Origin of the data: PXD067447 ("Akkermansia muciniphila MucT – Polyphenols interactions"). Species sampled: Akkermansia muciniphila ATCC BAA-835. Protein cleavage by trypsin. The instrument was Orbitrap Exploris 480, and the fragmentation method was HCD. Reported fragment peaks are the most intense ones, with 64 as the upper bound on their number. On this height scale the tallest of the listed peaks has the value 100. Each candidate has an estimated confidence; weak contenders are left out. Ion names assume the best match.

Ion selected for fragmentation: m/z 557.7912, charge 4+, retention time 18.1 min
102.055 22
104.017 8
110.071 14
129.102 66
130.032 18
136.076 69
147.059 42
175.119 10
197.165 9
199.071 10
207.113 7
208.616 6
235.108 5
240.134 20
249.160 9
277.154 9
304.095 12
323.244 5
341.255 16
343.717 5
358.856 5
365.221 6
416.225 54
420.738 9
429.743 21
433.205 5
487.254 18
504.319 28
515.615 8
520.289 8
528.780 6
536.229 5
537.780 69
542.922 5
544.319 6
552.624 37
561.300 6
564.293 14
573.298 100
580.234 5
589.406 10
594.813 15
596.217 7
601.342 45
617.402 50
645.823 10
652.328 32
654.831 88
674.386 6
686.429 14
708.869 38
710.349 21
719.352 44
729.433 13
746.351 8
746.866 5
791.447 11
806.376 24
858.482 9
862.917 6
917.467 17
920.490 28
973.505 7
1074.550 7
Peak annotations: 175.119 y(1) +R; 416.225 y(4) +PSG; 208.616 y(4)^2; 544.319 y(5) +K; 601.342 y(6) +G; 729.433 y(7) +K; 365.221 y(7)^2; 858.482 y(8) +E; 429.743 y(8)^2; 973.505 y(9) +D; 487.254 y(9)^2; 1074.550 y(10) +T; 537.780 y(10)^2; 358.856 y(10)^3; 573.298 y(11)^2 +A; 654.831 y(12)^2 +Y; 719.352 y(13)^2 +E; 806.376 y(14)^2 +C[Propionamide]; 862.917 y(15)^2 +L; 341.255 b(3) +KVI; 504.319 b(4) +Y; 617.402 b(5) +L; 791.447 b(6) +C[Propionamide]; 920.490 b(7) +E; 420.738 y(8)-18^2; 528.780 y(10)-18^2; 564.293 y(11)-18^2; 645.823 y(12)-18^2; 710.349 y(13)-18^2; 323.244 b(3)-18; 589.406 a(5); 207.113 YA-28 internal; 235.108 YA internal; 249.160 IY-28 internal; 277.154 IY internal; 304.095 C[Propionamide]E internal; 102.055 imm. E; 136.076 imm. Y
Best candidate: KVIYLC[Propionamide]EYATDEKGKPSGR (0.90)
Elemental formula: C98H158N26O31S; Bonds covered: 14 of 18; Species: Akkermansia muciniphila; Measured neutral mass: 2227.136 Da